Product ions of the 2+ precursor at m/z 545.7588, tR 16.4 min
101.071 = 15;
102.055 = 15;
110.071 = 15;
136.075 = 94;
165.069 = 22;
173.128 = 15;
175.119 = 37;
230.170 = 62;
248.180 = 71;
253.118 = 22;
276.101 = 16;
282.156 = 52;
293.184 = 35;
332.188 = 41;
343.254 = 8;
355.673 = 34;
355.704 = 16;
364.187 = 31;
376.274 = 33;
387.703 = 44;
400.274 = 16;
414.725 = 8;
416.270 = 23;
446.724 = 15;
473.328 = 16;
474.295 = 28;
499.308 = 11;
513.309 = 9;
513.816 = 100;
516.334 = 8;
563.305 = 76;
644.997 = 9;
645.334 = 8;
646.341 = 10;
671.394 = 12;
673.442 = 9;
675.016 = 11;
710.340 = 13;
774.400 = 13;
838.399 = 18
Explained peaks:
  136.075 immonium Y
  563.305 b3
  230.170 intact tag
  416.270 b2
  253.118 y2
  838.399 b5
  101.071 immonium Q
  774.400 b5-CH4SO
  710.340 b4
  499.308 b3-CH4SO
  646.341 b4-CH4SO
Suggested sequence: (tmt)-SVM(ox)M(ox)QYA (99%)
Formula: C43[13C]4H76N9[15N]O15S2
Mass error: -0.7 ppm
Intensity explained: 33%
Bond coverage: 4 of 6
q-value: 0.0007
Observed mass: 1089.503 Da

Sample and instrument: Source organism: Oceanidesulfovibrio marinus. Recorded for this sample: run type: fraction series; strain: CS1; material: cells. Proteolysis was carried out with trypsin. Instrument = Q Exactive Plus; fragmentation = HCD.